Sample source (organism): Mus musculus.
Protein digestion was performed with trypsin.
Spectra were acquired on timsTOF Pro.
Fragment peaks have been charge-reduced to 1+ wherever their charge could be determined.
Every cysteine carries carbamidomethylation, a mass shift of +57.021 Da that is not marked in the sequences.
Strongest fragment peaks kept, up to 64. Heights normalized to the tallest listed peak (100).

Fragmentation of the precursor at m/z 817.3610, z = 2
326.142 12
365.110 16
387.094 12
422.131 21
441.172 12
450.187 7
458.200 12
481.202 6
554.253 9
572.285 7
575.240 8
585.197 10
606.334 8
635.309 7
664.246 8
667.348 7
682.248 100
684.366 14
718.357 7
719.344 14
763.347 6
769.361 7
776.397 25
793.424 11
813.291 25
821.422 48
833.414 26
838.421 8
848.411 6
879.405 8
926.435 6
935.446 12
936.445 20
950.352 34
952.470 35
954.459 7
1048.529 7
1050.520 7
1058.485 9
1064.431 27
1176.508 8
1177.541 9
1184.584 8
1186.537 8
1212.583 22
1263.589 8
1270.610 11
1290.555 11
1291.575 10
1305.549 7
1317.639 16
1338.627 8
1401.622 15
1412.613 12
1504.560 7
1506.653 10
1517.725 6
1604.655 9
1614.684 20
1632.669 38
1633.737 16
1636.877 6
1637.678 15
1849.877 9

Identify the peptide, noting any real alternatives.
NTQNLLHMPYGCGE
Reliability: 99%
Other candidates: none found

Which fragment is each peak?
b3-H2O (326.142); y3 (365.110); y4 (422.131); b4-NH3 (441.172); b4 (458.200); b5-NH3 (554.253); y5 (585.197); b11^2+ (635.309); y6-H2O (664.246); b6-NH3 (667.348); y6 (682.248); b6 (684.366); y7 (813.291); b7 (821.422); b8-NH3 (935.446); y8 (950.352); b8 (952.470); y10 (1176.508); a10 (1184.584); b10 (1212.583); y11 (1290.555); b12-NH3 (1412.613)

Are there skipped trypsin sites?
There are none.